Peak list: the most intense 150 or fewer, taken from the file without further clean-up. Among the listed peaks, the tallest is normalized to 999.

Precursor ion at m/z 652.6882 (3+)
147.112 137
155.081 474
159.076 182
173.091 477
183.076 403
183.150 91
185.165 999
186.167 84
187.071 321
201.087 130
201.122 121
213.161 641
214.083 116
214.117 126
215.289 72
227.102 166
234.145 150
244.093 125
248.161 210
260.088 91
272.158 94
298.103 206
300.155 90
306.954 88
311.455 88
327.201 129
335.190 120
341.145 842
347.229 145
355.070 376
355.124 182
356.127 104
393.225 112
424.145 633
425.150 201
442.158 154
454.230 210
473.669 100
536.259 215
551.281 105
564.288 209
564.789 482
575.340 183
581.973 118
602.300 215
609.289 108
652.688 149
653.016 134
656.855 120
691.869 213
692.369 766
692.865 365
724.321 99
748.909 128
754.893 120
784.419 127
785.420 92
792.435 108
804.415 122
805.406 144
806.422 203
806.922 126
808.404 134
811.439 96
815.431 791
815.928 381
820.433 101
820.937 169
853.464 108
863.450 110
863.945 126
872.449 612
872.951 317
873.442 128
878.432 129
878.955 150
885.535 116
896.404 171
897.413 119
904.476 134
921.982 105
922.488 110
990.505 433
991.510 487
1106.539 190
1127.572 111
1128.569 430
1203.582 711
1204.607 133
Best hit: IVNPLGQPVDGLGPILTSK with a calcium ion in place of two protons (+37.947 Da); the site is not settled (confidence 40%)
Observed mass: 1955.043 Da
Fragment assignments: y1 at 147.112, y2 at 234.145, y3 at 335.190, y9 at 885.535, y16++ at 815.431, y17++ at 872.449, y18++ at 921.982, b2 at 213.161, b3 at 327.201, y16-H2O++ at 806.422, y17-H2O++ at 863.450, a2 at 185.165, prec+++ at 652.688, a2 isotope at 186.167, prec+++ isotope at 653.016, y16-H2O++ isotope at 806.922, y16++ isotope at 815.928, y17-H2O++ isotope at 863.945, y17++ isotope at 872.951, y18++ isotope at 922.488

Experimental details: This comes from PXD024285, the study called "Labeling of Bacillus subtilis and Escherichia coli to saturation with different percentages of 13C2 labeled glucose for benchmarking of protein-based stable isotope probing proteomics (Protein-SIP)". Organisms in this study: Escherichia coli and Bacillus subtilis subsp. subtilis 6051-HGW. Cell pellets lysed in SDS/DTT buffer at 95 °C, FASP tryptic digestion; 400-800 ng peptides on C18 precolumn and 50 cm PepMap C18 column, 140 min gradient, Q Exactive Plus, MS1 resolution 70,000, data-dependent MS/MS. The sample: strain: ATCC 6051; material: cells; medium: Bacillus minimal medium with glucose; treatment: glucose-2-13C labeling; dose: 0% 13C2 glucose (natural abundance). Peptides were generated by digestion with trypsin. Instrument used: Q Exactive Plus. Fragmentation used: HCD.